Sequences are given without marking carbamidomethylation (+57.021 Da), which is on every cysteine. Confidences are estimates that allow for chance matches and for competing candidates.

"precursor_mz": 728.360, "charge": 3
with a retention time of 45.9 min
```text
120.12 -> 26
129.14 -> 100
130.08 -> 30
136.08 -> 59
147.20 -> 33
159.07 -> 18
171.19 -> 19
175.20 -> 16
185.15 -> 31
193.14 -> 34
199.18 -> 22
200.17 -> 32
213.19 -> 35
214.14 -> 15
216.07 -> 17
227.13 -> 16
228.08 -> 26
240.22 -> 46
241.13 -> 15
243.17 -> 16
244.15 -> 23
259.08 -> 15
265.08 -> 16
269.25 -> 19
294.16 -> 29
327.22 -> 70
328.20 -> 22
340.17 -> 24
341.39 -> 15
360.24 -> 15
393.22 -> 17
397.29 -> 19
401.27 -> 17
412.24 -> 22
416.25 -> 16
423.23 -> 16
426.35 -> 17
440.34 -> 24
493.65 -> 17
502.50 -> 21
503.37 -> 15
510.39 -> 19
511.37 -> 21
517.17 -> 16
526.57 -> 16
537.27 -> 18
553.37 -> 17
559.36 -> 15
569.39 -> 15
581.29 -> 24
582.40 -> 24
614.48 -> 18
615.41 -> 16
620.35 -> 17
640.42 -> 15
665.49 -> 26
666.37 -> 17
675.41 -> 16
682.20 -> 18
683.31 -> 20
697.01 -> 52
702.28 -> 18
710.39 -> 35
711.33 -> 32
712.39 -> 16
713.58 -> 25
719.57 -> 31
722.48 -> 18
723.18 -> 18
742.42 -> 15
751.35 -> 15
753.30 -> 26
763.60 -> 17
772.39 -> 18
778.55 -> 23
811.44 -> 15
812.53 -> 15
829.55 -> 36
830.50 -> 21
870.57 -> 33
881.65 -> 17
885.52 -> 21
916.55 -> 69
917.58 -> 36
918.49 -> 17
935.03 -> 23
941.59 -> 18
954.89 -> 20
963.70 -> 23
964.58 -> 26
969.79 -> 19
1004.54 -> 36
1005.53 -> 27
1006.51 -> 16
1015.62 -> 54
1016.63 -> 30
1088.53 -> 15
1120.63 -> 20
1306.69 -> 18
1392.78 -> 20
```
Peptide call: EKYTFAHTSNPELLEEFK
P(correct): 98%
PTMs: none | Chemical formula: C100H147N23O32 | Calculated mass: 2182.0582 Da | Share of listed intensity explained: 20% | Organism: Exaiptasia diaphana | Neutral mass: 2182.058 Da
Peaks accounted for:
| m/z | ion |
|---|---|
| 120.12 | immonium F |
| 129.14 | y1-18 |
| 136.08 | immonium Y |
| 147.20 | y1 |
| 240.22 | b2-18 |
| 294.16 | y2 |
| 393.22 | a3 |
| 423.23 | y3 |
| 665.49 | y5 |
| 778.55 | y6 |
| 963.70 | y16^2+ |
| 1004.54 | y8 |
| 1005.53 | y8 iso1 |
| 1306.69 | y11 |

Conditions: Derived from Exaiptasia diaphana. Recorded for this sample: material: host tissue fraction (symbionts removed). Proteolysis was carried out with trypsin. Instrument used: Orbitrap Fusion Lumos. Fragmentation used: HCD. Fragments were measured at unit resolution, so match them within 0.5 m/z.